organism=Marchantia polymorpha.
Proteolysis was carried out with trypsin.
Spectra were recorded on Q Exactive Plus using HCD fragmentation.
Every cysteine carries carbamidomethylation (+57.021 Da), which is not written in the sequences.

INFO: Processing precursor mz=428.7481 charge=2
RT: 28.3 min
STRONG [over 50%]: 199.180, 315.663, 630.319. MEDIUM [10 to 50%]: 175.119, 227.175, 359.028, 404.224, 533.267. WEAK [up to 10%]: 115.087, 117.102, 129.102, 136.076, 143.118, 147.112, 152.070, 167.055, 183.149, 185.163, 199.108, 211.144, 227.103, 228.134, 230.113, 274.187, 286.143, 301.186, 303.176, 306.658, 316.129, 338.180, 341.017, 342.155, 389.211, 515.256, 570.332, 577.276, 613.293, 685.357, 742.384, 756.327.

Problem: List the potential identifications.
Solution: LLPETQR
Confidence in the match: near certain, 99%

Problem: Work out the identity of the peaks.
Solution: y5^2+ = 315.663; y5 = 630.319; a2 = 199.180; y3 = 404.224; y4 = 533.267; b2 = 227.175; y1 = 175.119; int(PE-28) = 199.108; y5-18^2+ = 306.658; int(PE) = 227.103; y5-17 = 613.293; y4-18 = 515.256; int(TQ) = 230.113; y2 = 303.176; int(LP) = 211.144; int(LP-28) = 183.149

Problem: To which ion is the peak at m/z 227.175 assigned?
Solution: At m/z 227.175: b2, corresponding to the first 2 residues (LL), charge 1+.

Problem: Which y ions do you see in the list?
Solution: y1, y2, y3, y4 and y5.

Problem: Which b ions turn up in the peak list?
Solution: b2.